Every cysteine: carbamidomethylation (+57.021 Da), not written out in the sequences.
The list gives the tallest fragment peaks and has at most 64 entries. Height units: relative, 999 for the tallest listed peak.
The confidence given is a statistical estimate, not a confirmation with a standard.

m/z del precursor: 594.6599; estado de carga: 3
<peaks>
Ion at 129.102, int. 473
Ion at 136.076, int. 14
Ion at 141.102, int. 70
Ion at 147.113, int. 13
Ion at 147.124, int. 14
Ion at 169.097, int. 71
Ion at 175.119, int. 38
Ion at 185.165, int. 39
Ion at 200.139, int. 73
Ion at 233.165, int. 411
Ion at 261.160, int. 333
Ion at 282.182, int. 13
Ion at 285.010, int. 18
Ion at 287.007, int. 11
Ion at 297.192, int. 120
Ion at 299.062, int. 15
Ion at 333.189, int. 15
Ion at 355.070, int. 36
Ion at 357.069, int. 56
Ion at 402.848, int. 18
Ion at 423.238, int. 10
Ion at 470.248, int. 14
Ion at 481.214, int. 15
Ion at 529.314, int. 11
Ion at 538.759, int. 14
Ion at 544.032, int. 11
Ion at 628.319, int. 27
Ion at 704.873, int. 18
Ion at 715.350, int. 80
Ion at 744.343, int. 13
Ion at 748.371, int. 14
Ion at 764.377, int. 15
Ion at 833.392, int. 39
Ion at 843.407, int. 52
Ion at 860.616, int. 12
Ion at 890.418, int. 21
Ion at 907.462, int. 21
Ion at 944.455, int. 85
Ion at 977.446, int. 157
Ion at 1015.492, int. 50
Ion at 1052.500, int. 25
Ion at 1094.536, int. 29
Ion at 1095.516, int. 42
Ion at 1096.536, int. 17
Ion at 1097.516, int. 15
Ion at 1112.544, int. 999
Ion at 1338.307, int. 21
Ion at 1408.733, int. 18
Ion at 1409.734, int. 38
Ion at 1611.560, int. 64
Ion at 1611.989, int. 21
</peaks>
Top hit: IFIPAKPATQSGTHGTR [99%]
Modifications: none
Calculated monoisotopic mass: 1780.9584 Da
Matched intensity: 67%
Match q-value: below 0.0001
Source protein: NADH dehydrogenase [ubiquinone] iron-sulfur protein 4, mitochondrial (A0A3Q0KCV2)
Residues: 70-86
Organism: Schistosoma mansoni
Measured neutral mass: 1780.958 Da
Residues whose order the peaks leave open: I1-F2, P4-K6, G12-T13, G15-T16
Annotated peaks: y1+ 175.12, y3+ 333.19, y4+ 470.25, y6+ 628.32, y7+ 715.35, y8+ 843.41, y9+ 944.46, y10+ 1015.49, y11+ 1112.54, y14+ 1408.73, y14++ 704.87, b2+ 261.16, y11-H2O+ 1094.54, y11-NH3+ 1095.52, a2+ 233.17, int PA-CO 141.10, int PA 169.10, int AK 200.14, int IPA 282.18, int PAK 297.19

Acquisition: The biological source of the sample is Schistosoma mansoni. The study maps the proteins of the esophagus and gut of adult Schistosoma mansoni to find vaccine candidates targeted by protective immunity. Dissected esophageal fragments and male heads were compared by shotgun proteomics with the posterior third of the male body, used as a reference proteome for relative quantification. The peptides result from digestion with trypsin.